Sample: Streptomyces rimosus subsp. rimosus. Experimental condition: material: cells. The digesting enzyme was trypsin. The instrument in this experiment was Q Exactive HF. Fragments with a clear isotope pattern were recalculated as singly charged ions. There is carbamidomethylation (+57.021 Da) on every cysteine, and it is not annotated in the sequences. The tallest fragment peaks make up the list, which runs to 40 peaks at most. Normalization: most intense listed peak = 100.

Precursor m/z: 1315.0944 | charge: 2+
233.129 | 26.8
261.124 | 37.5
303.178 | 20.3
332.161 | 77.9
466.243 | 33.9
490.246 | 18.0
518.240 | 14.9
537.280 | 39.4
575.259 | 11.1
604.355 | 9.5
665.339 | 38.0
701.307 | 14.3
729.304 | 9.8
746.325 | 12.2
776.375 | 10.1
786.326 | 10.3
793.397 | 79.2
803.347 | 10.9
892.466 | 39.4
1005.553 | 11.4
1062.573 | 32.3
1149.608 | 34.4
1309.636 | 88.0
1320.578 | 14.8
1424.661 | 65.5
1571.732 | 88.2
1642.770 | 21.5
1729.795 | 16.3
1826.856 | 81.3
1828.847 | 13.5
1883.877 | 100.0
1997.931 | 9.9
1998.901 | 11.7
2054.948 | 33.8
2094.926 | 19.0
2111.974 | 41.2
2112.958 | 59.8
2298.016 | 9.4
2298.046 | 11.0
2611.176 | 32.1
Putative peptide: PYAWGGNGPSAFDCSGLVQQAYQR
Posterior probability: 0.99
Modifications: only the fixed ones
Formula: C116H165N33O36S
Mass error: -2.8 ppm
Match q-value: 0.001
Protein's organism: Streptomyces rimosus
Measured neutral mass: 2628.174 Da
Order taken from the database: P1-Y2, Q23-R24
Peaks accounted for:
y2: 303.178
y3: 466.243
y4: 537.280
y5: 665.339
y6: 793.397
y7: 892.466
y8: 1005.553
y9: 1062.573
y10: 1149.608
y11: 1309.636
y12: 1424.661
y13: 1571.732
y14: 1642.770
y15: 1729.795
y16: 1826.856
y17: 1883.877
y18: 1997.931
y19: 2054.948
y20: 2111.974
y21: 2298.046
b2: 261.124
b3: 332.161
b4: 518.240
b5: 575.259
b7: 746.325
b8: 803.347
b13: 1320.578
y6-NH3: 776.375
y20-NH3: 2094.926
b7-NH3: 729.304
b8-NH3: 786.326
a2: 233.129
a4: 490.246